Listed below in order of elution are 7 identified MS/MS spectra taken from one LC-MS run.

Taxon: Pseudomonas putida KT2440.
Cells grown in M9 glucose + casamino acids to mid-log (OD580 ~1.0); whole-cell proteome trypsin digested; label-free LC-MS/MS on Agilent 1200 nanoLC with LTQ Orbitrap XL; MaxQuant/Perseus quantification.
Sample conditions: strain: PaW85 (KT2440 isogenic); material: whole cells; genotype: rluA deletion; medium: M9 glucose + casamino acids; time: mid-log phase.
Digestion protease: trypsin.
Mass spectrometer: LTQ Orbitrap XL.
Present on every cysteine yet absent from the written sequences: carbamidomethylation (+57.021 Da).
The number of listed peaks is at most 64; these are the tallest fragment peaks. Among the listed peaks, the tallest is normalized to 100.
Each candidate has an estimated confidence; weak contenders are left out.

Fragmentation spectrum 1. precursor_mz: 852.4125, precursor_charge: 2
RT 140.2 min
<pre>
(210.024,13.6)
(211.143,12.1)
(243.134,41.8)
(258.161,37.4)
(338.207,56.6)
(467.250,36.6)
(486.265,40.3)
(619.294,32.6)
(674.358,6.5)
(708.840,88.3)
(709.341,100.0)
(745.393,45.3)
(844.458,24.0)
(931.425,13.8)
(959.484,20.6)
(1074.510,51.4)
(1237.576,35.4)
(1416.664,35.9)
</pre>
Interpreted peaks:
674.358,y5
745.393,y6 +A
844.458,y7 +V
959.484,y8 +D
1074.510,y9 +D
1237.576,y10 +Y
619.294,y10^2+
338.207,b3 +[-17.0265]-QLL
467.250,b4 +E
243.134,internal LE
Peptide: [-17.0265]-QLLEYDDVANEQRK
P(correct): 99%
Modified residues: cyclisation to pyroglutamate on the N-terminus; Stretches of unproven order: Q1-L3, N10-K14

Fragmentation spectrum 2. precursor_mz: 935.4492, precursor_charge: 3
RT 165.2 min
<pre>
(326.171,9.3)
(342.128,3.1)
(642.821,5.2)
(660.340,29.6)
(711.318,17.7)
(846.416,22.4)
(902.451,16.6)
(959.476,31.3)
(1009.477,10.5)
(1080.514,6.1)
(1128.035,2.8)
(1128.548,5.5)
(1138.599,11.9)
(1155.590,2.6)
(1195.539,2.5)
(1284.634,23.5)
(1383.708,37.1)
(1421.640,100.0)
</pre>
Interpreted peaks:
660.340,y6
846.416,y7 +W
1009.477,y8 +Y
1080.514,y9 +A
1195.539,y10 +D
1421.640,y12 +PE
711.318,y12^2+
902.451,b8
959.476,b9 +G
1155.590,b11 +PV
1284.634,b12 +E
642.821,b12^2+
1383.708,b13 +V
1128.035,b21-H2O^2+
326.171,internal PVE
342.128,internal PED
Peptide: SRIETDSLGPVEVPEDAYWGAQTQR
P(correct): 85%
Not ruled out: SRIETDSLGPVEVPDEAYWGAQTQR, 5%
Another sequence also explains some of the peaks.
Modified residues: none; Stretches of unproven order: S1-L8, P10-V11, P14-E15, G20-R25

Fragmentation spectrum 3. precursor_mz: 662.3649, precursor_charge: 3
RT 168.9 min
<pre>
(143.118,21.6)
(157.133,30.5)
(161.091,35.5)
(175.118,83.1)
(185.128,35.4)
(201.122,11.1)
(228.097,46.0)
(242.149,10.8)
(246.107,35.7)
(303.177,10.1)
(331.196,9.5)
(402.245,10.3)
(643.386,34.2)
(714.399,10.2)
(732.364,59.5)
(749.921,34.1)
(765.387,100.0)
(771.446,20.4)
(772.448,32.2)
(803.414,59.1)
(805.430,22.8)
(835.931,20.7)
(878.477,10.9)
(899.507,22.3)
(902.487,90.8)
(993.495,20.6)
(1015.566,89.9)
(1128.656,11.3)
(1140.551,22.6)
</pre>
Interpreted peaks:
803.414,y8
902.487,y9 +V
1015.566,y10 +I
1128.656,y11 +I
714.399,y14^2+ +ADL
749.921,y15^2+ +A
246.107,b3 +TSG
805.430,y16-NH3^2+
228.097,b3-H2O
161.091,a2
242.149,internal LQ
Peptide: TSGLQAADLIIVAGRPSMGK
P(correct): 90%
Modified residues: none; Stretches of unproven order: T1-G3, L4-Q5, A7-L9, A13-K20

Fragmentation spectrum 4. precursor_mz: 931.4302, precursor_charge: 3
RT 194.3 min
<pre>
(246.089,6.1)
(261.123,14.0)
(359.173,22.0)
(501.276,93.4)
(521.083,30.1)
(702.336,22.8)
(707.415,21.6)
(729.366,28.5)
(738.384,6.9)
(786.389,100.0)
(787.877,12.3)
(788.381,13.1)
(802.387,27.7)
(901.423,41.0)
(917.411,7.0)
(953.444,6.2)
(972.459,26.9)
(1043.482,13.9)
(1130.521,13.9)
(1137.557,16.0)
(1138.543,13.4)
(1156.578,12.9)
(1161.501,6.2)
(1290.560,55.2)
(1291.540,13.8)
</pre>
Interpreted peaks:
501.276,y4
729.366,y6 +PM
786.389,y7 +G
901.423,y8 +D
972.459,y9 +A
1043.482,y10 +A
1130.521,y11 +S
1138.543,y22^2+
246.089,b2 +NM
359.173,b3 +I
1290.560,b13
Peptide: NMITGAAQM[+15.9949]DGAILVCSAADGPMPQTR
P(correct): 90%
Modified residues: oxidation on M9; Stretches of unproven order: N1-M2, T4-G5, A6-I13, L14-C16, P22-M23, P24-R27

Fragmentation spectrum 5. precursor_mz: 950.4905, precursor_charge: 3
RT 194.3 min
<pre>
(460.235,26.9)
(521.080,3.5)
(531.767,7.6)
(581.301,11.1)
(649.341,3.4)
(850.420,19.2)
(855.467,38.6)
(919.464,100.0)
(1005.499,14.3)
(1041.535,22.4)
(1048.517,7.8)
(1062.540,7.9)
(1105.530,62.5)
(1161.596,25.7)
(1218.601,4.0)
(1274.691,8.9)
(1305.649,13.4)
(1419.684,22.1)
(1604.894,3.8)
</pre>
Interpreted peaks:
919.464,y8
460.235,y8^2+
1048.517,y9 +E
1105.530,y10 +G
1218.601,y11 +I
1305.649,y12 +S
649.341,b6
1005.499,b10
1062.540,b11 +G
531.767,b11^2+
1161.596,b12 +V
581.301,b12^2+
1274.691,b13 +I
855.467,y8-CH4SO
1041.535,y10-CH4SO
Peptide: GHQVNIGEAVGVIAAQSIGEPGTQLTM[+15.9949]R
P(correct): 90%
Modified residues: oxidation on M27; Stretches of unproven order: G1-I6, G7-V10, A14-Q16, P21-R28

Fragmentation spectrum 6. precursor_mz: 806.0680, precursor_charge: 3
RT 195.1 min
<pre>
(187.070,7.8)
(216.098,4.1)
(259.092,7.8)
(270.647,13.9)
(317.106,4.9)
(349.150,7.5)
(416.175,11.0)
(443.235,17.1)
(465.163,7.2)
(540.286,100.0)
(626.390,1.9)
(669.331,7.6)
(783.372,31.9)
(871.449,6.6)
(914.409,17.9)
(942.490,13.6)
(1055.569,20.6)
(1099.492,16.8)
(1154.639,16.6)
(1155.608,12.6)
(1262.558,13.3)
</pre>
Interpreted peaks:
443.235,y4
540.286,y5 +P
270.647,y5^2+
669.331,y6 +E
783.372,y7 +N
914.409,y8 +M
1099.492,y10 +GQ
1262.558,y11 +Y
317.106,b3 +DSN
416.175,b4 +V
871.449,b8
942.490,b9 +A
1055.569,b10 +L
1154.639,b11 +V
349.150,internal YGQ
Peptide: DSNVLDKVALVYGQMNEPPGNR
P(correct): 99%
Modified residues: none; Stretches of unproven order: D1-N3, L5-V8, G13-Q14, P19-R22

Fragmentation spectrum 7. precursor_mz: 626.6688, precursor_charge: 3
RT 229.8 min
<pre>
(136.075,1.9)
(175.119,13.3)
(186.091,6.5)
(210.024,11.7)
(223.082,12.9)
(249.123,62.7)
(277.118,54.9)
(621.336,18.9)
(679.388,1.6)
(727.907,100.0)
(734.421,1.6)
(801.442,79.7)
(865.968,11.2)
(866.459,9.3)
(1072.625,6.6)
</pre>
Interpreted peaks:
175.119,y1 +R
621.336,y5
734.421,y6 +L
1072.625,y10
679.388,y12^2+ +ER
727.907,y13^2+ +P
801.442,y14^2+ +F
865.968,y15^2+ +E
277.118,b2 +FE
249.123,a2
Peptide: FEFPERPGALLGFLER
P(correct): 99%
Modified residues: none; Stretches of unproven order: E5-R6, P7-L10, G12-E15